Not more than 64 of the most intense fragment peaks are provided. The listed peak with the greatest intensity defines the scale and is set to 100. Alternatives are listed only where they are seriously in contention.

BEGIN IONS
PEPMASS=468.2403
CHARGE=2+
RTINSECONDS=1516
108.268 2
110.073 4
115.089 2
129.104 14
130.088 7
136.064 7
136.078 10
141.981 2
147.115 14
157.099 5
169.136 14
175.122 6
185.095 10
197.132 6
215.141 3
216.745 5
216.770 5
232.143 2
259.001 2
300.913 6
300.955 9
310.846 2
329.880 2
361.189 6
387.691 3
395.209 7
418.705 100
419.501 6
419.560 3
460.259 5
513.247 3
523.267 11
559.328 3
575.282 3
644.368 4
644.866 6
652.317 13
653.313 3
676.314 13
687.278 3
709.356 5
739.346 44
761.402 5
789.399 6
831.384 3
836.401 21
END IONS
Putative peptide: VPSEQGYR
Chance of being right: 99%
Mods: none | Elemental formula: C40H62N12O14 | Precursor mass error: +16.2 ppm | Cleavages seen: 6 of 7 | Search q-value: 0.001 | Protein: Heat-inducible transcription repressor HrcA (hrcA, A0A1D2JWR9) | Order taken from the database: G6-Y7
Peak assignments: y7 2+ = 418.705; y6 = 739.346; y7 = 836.401; a2 = 169.136; y5 = 652.317; y4 = 523.267; imm Y = 136.078; PS internal = 185.095; y3 = 395.209; y1 = 175.122; b2 = 197.132; PS-CO internal = 157.099

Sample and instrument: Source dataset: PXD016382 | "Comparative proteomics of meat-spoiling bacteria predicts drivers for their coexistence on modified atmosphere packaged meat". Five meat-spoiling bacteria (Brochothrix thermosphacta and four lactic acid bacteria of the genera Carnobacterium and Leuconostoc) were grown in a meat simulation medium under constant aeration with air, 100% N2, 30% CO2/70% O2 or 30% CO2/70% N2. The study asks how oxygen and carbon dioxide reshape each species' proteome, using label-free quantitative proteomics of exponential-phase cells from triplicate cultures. Recorded for this sample: material: bacterial cells; medium: meat simulation medium; time: exponential growth phase. The protease used was trypsin. Fragmentation: HCD; instrument: Q Exactive HF-X.